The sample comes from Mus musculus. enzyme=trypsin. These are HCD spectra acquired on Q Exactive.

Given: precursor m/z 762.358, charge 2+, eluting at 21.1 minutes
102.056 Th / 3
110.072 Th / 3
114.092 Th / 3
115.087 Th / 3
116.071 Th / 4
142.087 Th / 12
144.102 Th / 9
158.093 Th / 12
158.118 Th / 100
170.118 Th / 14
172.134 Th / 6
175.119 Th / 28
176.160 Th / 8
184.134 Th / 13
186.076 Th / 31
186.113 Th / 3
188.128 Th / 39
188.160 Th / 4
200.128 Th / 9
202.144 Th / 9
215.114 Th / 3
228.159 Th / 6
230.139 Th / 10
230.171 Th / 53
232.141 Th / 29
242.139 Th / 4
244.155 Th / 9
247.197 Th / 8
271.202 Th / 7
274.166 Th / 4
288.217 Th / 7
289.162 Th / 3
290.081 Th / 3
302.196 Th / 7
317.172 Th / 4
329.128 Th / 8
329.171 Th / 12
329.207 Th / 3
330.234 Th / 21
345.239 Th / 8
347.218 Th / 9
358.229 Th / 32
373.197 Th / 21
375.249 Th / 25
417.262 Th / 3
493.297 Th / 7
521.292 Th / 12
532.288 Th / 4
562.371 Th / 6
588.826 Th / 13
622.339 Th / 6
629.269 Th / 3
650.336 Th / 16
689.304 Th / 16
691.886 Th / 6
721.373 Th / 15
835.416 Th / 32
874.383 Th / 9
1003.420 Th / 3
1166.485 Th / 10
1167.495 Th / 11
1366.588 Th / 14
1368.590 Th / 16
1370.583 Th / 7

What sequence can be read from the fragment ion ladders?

With a charge of 2+, the precursor at m/z 762.358 amounts to 1522.701 Da as a neutral molecule.

y ladder, read from the C-terminal end, beginning with water plus a proton (19.018):
y1 175.119: +156.101 = R
y2 232.141: +57.022 = G
y? 689.304: +457.163 = an unresolved gap
y? 874.383: +185.079 = possibly A + N, or G + Q
y? 1003.420: +129.037 = E
y? 1166.485: +163.065 = Y
Beyond the last y ion, up to the whole peptide (MH+): 357.22 = Q with the terminal +229.16

For the b series, read from the N-terminus and start from a proton (1.007):
b1 358.229: +357.222 = Q with the terminal +229.16
b2 521.292: +163.063 = Y
b3 650.336: +129.044 = E
b4 721.373: +71.037 = A
b5 835.416: +114.043 = N

From these steps alone: [TMT6plex]-QYEAN<gap 457.163>GR.

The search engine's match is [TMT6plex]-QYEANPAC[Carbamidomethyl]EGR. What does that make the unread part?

457.163 Da is PAC[Carbamidomethyl]E, whose residues add up to 457.163.
Total: 1522.704 Da calculated, 1522.701 Da from the precursor.

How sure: 99%
Peak assignments: 102.056: E immonium, 158.093: y1-NH3, 175.119: y1, 215.114: y2-NH3, 230.171: intact tag, 232.141: y2, 329.128: int(PAC[Carbamidomethyl]), 330.234: a1, 358.229: b1, 493.297: a2, 521.292: b2, 622.339: a3, 650.336: b3, 689.304: y6, 721.373: b4, 835.416: b5, 874.383: y8, 1003.420: y9, 1166.485: y10, 1167.495: y10 isotope